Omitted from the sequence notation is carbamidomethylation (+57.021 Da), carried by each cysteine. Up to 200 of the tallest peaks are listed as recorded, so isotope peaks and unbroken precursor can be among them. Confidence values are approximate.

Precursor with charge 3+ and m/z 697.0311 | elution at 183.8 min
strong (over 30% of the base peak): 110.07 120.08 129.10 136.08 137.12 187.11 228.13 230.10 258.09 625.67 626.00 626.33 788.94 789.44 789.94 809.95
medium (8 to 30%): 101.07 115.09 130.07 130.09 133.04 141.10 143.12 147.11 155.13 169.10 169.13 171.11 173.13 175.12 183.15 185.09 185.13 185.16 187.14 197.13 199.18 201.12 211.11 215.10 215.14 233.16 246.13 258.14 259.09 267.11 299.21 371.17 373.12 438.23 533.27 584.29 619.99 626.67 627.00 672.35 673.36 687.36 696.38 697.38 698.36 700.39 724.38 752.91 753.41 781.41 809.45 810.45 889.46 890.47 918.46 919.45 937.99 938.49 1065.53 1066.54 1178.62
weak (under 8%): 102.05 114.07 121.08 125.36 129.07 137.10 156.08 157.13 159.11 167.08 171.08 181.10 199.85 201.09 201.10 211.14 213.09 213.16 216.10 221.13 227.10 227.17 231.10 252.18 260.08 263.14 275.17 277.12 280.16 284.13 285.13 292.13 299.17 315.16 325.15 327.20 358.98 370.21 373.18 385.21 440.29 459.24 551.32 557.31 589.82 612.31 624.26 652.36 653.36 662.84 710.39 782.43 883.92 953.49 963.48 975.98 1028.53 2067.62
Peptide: VN[+0.9840]PCIGGVILFHETLYQK [99%]
Modified residues: deamidation on N2
Molecular formula: C96H149N23O27S
Calculated mass: 2088.0714 Da
Intensity explained: 41%
Bond coverage: 13 of 17
Protein match: Fructose-bisphosphate aldolase A (ALDOA, P04075)
Residues: 70-87
Order not fixed by the main ion series: V1-N2, G6-I9
Fragment annotation:
mz,ion
101.07,immonium Q
102.05,immonium E
110.07,immonium H
120.08,immonium F
121.08,immonium F isotope
129.10,y1-18
130.09,y1-17
133.04,immonium C(cam)
136.08,immonium Y
147.11,y1
187.11,a2
211.11,y3-17^2+
215.10,b2
228.13,internal-IGG
258.14,y2-17
275.17,y2
327.20,internal-IGGV
371.17,internal-PCI
438.23,y3
533.27,y8^2+
551.32,y4
584.29,internal-PCIGGV
589.82,y9^2+
625.67,y16^3+
626.00,y16^3+ isotope
652.36,y5
752.91,y13^2+
753.41,y13^2+ isotope
781.41,y6
809.45,y14^2+
809.95,y14^2+ isotope
810.45,y14^2+ 2nd isotope
889.46,y15^2+
918.46,y7
937.99,y16^2+
938.49,y16^2+ isotope
963.48,b17-17^2+
1065.53,y8
1178.62,y9

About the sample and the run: The sample was prepared from Homo sapiens. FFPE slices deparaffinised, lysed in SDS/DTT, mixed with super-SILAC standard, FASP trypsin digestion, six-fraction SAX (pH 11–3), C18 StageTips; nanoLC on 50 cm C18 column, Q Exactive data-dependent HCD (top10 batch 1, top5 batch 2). Sample conditions: material: formalin-fixed paraffin-embedded tumor tissue; clinical group: diffuse large B-cell lymphoma; mixed: patient tumor and super-SILAC cell line standard; extract: tryptic peptides, strong anion exchange fractionation. Protease: trypsin. The method of fragmentation was HCD.